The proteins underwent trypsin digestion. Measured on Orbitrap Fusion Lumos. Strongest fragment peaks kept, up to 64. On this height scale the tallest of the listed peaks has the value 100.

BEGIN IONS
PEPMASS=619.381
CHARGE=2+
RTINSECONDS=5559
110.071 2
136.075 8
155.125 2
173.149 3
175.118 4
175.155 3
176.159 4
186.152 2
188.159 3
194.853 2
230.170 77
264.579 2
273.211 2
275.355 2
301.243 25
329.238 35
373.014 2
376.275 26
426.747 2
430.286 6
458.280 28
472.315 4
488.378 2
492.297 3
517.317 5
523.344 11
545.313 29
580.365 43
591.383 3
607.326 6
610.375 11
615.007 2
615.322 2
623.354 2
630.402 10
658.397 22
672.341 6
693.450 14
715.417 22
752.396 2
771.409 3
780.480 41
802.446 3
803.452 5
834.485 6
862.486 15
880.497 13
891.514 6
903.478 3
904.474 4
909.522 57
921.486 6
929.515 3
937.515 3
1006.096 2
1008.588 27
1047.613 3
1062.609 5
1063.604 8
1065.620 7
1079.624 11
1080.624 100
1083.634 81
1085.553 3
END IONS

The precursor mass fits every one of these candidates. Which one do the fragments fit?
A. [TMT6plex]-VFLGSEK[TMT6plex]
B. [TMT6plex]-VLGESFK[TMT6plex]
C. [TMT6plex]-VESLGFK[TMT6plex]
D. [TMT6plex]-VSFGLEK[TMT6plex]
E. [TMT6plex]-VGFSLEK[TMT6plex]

Best fit: C

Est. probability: 99%
Identified fragments:
m/z 230.170: tag ion
m/z 909.522: y6
m/z 580.365: y3
m/z 780.480: y5
m/z 329.238: b1
m/z 545.313: b3
m/z 458.280: b2
m/z 376.275: y1
m/z 301.243: a1
m/z 715.417: b5
m/z 658.397: b4
m/z 862.486: b6
m/z 693.450: y4
m/z 523.344: y2
m/z 610.375: prec-H2O 2+
m/z 630.402: a4
m/z 430.286: a2
m/z 891.514: y6-H2O
m/z 834.485: a6
m/z 517.317: a3